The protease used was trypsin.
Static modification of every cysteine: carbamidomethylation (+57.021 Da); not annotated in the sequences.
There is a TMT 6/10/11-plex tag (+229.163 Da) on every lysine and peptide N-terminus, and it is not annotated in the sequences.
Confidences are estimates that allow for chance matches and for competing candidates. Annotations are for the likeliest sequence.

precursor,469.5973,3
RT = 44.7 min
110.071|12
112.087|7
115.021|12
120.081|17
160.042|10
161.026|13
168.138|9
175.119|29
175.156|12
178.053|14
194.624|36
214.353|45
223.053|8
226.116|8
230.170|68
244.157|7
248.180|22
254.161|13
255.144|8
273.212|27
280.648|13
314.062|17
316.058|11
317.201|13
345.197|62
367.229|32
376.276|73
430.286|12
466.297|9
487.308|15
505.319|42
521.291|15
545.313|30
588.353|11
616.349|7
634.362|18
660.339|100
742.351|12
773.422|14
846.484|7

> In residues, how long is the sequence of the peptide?
Residues: 8.

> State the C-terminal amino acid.
It is lysine (K).

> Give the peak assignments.
660.34 (b4) | 376.28 (y1) | 230.17 (tag ion) | 505.32 (y2) | 545.31 (b3) | 634.36 (y3) | 487.31 (y2-H2O) | 773.42 (b5) | 317.20 (b1) | 430.29 (b2) | 244.16 (y2-H2O^2) | 616.35 (y3-H2O)

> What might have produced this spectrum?
SIDDLEEK
Estimated confidence: 0.99
Next best: nothing close

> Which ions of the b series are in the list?
b1, b2, b3, b4 and b5.

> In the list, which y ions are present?
y1, y2 and y3.